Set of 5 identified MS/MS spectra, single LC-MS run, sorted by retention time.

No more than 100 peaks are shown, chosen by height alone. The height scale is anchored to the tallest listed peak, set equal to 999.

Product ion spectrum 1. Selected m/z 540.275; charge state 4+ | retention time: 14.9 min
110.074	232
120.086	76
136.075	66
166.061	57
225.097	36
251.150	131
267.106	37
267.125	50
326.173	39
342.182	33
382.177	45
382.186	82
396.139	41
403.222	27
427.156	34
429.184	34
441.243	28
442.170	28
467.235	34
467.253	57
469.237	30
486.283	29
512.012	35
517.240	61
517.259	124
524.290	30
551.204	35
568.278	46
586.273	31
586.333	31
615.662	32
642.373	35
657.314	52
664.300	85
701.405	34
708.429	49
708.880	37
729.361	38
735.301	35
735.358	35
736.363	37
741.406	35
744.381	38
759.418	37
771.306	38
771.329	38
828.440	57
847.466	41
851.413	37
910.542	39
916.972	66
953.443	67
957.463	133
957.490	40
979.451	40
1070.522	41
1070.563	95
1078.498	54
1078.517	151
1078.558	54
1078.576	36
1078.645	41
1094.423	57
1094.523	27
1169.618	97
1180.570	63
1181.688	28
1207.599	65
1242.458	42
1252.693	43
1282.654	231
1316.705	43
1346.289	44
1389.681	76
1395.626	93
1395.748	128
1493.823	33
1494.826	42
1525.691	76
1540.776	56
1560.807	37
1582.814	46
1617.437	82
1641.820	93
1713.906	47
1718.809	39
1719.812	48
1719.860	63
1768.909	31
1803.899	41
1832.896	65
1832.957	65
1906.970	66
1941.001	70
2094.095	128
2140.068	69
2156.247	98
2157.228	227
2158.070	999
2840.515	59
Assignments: 2158.070: prec, 110.074: immonium H, 1282.654: y11, 251.150: b2, 1395.748: y12, 517.259: b4, 1641.820: y14, 664.300: b5, 916.972: b15 2+, 1832.896: b15, 1540.776: b13-CH4SO, 657.314: b16 3+, 382.177: b6 2+, 1494.826: y13, 326.173: y3, 512.012: y17 4+, 1768.909: b15-CH4SO
Best match: IHEHM[+15.9949]VITDRIENIDHLG [0.90]

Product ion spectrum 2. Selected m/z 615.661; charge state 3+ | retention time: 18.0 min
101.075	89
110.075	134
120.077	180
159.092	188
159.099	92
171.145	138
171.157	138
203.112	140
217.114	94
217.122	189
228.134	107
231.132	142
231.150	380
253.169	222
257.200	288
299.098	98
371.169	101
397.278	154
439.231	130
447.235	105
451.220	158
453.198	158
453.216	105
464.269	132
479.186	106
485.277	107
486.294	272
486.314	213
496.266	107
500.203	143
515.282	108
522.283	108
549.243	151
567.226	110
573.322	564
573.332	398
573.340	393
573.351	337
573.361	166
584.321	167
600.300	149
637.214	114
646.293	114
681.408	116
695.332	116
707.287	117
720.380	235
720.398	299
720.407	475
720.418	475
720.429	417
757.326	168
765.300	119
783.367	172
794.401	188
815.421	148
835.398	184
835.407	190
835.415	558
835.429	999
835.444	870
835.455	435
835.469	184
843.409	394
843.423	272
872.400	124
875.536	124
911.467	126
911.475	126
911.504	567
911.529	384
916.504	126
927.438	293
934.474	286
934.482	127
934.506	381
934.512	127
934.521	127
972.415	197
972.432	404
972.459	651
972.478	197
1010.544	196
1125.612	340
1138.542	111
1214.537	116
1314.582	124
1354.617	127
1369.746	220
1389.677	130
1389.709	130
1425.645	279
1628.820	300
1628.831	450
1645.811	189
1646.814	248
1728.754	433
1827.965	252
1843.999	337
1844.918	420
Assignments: 835.429: y7, 720.407: y6, 1628.831: b15, 573.332: y5, 934.506: y8, 1125.612: b11, 1628.820: y15-H2O, 486.294: y4, 1646.814: y15, 1010.544: b10, 217.122: y2, 815.421: y15-NH3 2+, 171.145: a2, 1389.709: y13, 916.504: y8-H2O, 911.475: b9, 695.332: y13 2+, 681.408: b7, 496.266: b5-NH3, 447.235: b9-H2O 2+
Best match: VVKEGPATEVDFSLRPT [0.99]

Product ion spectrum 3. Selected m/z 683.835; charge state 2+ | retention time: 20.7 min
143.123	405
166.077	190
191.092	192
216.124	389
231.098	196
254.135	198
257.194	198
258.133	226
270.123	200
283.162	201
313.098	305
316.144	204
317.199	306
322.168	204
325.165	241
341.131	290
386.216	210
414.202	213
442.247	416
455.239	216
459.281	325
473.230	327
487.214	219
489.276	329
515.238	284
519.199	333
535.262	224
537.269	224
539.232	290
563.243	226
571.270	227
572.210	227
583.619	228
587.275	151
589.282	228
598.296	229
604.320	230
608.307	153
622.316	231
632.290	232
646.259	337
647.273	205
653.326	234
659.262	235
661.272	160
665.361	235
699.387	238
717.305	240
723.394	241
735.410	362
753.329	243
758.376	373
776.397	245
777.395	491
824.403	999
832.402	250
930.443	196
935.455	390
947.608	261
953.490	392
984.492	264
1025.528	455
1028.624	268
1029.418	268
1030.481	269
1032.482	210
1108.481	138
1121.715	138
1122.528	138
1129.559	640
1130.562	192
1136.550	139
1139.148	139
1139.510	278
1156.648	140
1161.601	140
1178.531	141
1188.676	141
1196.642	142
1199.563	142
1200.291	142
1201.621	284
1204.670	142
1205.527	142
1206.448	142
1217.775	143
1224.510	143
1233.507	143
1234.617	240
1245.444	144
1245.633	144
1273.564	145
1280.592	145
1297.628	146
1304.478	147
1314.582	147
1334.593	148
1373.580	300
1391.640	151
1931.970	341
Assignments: 824.403: y7, 143.123: a2, 953.490: y8, 935.455: y8-H2O, 1201.621: b11, 1139.510: y9, 984.492: b9-H2O, 723.394: y6, 622.316: y5, 604.320: y5-H2O, 414.202: b4, 386.216: a4, 1178.531: y10-H2O, 1122.528: y9-NH3
Best match: GLGWETTKEQAF [0.99]

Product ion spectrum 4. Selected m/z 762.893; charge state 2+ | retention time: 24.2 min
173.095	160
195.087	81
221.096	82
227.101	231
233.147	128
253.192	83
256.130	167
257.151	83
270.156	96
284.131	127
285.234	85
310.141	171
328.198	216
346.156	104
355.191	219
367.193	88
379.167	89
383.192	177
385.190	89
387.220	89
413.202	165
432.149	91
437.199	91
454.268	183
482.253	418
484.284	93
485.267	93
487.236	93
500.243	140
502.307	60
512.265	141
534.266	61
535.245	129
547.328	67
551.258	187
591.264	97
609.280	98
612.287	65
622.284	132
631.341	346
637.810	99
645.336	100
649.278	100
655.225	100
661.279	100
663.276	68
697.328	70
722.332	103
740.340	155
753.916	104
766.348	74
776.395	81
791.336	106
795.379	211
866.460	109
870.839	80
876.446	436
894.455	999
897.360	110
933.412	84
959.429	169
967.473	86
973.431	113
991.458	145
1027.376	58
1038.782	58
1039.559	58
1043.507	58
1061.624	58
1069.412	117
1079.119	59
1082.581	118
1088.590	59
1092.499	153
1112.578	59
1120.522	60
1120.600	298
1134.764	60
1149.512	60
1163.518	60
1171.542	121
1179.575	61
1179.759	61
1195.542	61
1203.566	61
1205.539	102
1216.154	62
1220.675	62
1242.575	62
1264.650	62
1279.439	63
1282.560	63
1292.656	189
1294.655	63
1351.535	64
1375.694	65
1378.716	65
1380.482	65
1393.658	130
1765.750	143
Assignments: 894.455: b9, 876.446: b9-H2O, 482.253: b5, 631.341: y6, 355.191: a4, 795.379: b8, 1292.656: b13, 454.268: a5, 383.192: b4, 413.202: VPES internal, 1393.658: b14, 233.147: y2, 866.460: a9, 753.916: prec-H2O 2+, 609.280: PEGVPE internal, 387.220: y4-H2O, 1375.694: b14-H2O, 534.266: y5, 1203.566: b12-H2O, 1120.522: b11, 1043.507: y10
Best match: VPEGVPESVPETATL [0.99]

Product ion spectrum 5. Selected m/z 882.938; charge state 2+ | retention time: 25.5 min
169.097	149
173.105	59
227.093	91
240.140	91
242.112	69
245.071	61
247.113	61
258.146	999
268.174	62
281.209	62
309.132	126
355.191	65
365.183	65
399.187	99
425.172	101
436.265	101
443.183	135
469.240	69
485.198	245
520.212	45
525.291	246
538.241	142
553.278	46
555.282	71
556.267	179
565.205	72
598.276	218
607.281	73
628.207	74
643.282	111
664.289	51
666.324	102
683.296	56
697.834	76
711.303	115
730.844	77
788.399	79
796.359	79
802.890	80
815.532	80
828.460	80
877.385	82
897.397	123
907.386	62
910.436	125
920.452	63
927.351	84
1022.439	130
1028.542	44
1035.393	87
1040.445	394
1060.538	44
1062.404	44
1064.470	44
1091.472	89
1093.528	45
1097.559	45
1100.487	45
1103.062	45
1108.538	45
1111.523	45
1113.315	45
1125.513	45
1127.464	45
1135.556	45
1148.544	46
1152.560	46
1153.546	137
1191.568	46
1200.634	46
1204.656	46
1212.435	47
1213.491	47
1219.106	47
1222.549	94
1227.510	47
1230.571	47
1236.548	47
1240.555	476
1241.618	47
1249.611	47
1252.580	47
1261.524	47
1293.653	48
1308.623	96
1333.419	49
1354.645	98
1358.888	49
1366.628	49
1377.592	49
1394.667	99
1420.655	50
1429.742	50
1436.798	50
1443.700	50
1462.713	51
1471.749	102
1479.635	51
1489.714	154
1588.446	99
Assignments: 258.146: y3, 1240.555: b11, 1040.445: b9, 525.291: y6, 485.198: PEEE internal, 598.276: b5, 556.267: PETDL internal, 1489.714: b14-H2O, 1153.546: b10, 443.183: PETD internal, 1022.439: b9-H2O, 436.265: PGLPA internal, 1394.667: b13, 1222.549: b11-H2O, 240.140: y3-H2O, 242.112: SPG internal, 469.240: b4, 907.386: b8-H2O, 1366.628: a13, 1135.556: b10-H2O
Best match: LPEEEPETDLSPGLPAA [0.90]

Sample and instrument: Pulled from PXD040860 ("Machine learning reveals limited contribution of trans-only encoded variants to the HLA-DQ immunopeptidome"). The biological material was derived from Homo sapiens. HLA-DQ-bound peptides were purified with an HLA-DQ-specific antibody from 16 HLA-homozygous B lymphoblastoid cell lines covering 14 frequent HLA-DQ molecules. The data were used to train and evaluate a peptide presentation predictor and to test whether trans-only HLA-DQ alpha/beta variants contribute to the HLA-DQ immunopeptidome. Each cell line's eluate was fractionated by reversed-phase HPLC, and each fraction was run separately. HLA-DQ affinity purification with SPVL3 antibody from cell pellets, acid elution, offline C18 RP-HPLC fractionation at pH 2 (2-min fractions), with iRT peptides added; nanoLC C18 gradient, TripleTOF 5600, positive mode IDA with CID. The sample: run type: fraction series; strain: IHW09093; material: HLA-homozygous B lymphoblastoid cells; medium: RPMI with 15% fetal bovine serum and sodium pyruvate; extract: HLA-DQ-bound peptides (SPVL3 antibody affinity eluate); fraction: RP-HPLC fraction 21. Proteolytic digestion was not part of the sample preparation. What were the spectra measured on? TripleTOF 5600.